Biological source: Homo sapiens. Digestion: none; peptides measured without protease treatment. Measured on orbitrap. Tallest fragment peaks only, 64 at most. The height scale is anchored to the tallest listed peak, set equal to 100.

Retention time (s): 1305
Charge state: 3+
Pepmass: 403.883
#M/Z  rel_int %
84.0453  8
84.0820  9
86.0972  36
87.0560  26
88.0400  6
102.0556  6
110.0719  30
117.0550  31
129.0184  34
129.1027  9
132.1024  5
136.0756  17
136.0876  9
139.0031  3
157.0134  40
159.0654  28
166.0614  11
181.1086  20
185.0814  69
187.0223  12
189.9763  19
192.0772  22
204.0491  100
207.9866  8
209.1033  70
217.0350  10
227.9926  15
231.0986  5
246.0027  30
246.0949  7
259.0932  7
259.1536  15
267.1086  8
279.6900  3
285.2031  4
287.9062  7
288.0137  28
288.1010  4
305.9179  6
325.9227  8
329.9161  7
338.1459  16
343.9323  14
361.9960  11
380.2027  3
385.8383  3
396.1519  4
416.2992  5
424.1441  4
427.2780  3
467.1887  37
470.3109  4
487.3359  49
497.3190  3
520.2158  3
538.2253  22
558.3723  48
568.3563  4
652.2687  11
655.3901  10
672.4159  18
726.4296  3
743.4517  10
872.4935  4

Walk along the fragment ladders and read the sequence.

For the precursor at m/z 403.883 in charge state 3+, the neutral mass is 1208.627 Da.

Take water plus a proton (19.018) as the start and read the y series from the C-terminus:
y1 132.1024: +113.0846 = L/I
y3 416.2992: +284.1968 = a gap that could be K + R
y4 487.3359: +71.0367 = A
y5 558.3723: +71.0364 = A
y6 672.4159: +114.0436 = N
y7 743.4517: +71.0358 = A
y8 872.4935: +129.0418 = E
From the last y ion up to MH+: 337.14 = a gap (residues unknown)

b series, reading in from the N-terminus, initial value a proton (1.007):
b2 209.1033: +208.0960 = a gap that could be A + H
b3 338.1459: +129.0426 = E
b4 467.1887: +129.0428 = E
b5 538.2253: +71.0366 = A
b6 652.2687: +114.0434 = N

The steps fix <208.0960>EEANAA<284.1968>L, where a mass stands for residues that they leave open. Leu and Ile weigh the same, so both are written L.

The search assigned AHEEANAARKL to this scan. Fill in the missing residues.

The gap of 208.0960 is AH, calculated 208.096.
The gap of 284.1968 is RK, calculated 284.196.
The peptide's calculated mass is 1208.626 Da.

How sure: 99%
Assigned peaks: 84.0453 is Imm-E-H2O, 84.0820 is Imm-K-NH3, 86.0972 is Imm-L/I, 87.0560 is Imm-N, 102.0556 is Imm-E, 110.0719 is Imm-H, 132.1024 is y1, 181.1086 is a2, 209.1033 is b2, 279.6900 is y5 2+, 338.1459 is b3, 380.2027 is y10 3+, 396.1519 is internal-HEE, 416.2992 is y3, 427.2780 is internal-AARK, 467.1887 is b4, 470.3109 is y4-NH3, 487.3359 is y4, 520.2158 is b5-H2O, 538.2253 is b5, 558.3723 is y5, 652.2687 is b6, 655.3901 is y6-NH3, 672.4159 is y6, 726.4296 is y7-NH3, 743.4517 is y7, 872.4935 is y8